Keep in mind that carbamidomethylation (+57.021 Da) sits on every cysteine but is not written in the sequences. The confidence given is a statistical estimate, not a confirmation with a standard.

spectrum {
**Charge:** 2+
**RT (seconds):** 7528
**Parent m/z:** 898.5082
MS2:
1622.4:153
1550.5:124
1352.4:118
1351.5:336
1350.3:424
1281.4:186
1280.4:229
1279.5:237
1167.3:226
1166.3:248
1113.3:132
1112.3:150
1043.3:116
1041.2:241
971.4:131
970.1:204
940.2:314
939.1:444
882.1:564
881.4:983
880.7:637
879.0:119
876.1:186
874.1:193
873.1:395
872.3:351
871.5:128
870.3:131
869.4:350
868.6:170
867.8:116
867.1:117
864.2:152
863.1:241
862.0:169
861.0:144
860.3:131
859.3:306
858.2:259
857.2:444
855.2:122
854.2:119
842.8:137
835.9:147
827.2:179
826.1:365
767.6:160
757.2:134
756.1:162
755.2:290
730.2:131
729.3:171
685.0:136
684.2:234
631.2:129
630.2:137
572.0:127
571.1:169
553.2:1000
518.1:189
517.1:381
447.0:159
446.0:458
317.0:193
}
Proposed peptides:
- (pyro)-QAQFLLAAIQVIAEAAR 0.99
Mods: cyclisation to pyroglutamate on the N-terminus
Formula: C82H134N22O23
Calculated mass: 1794.9992 Da
Precursor error: +1.5 ppm
Intensity explained: 46%
Cleavages seen: 12 of 16
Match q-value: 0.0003
Precursor neutral mass: 1795.002 Da
Fragment annotation: y3 at 317.0, y4 at 446.0, y4 M+1 at 447.0, y5 at 517.1, b5 at 571.1, y6 at 630.2, b6 at 684.2, b6 M+1 at 685.0, y7 at 729.3, b7 at 755.2, b7 M+1 at 756.1, b8 at 826.1, b8 M+1 at 827.2, y16^2 at 842.8, y8 at 857.2, y8 M+1 at 858.2, b9 at 939.1, b9 M+1 at 940.2, y9 at 970.1, y10 at 1041.2, y11 at 1112.3, y11 M+1 at 1113.3, b11 at 1166.3, b11 M+1 at 1167.3, b12 at 1279.5, b12 M+1 at 1280.4, b13 at 1350.3, b13 M+1 at 1351.5, b15 at 1550.5

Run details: Proteins were cut into peptides with trypsin. The technique used to fragment the peptides was CID. MS2 resolution: low (0.5 m/z tolerance).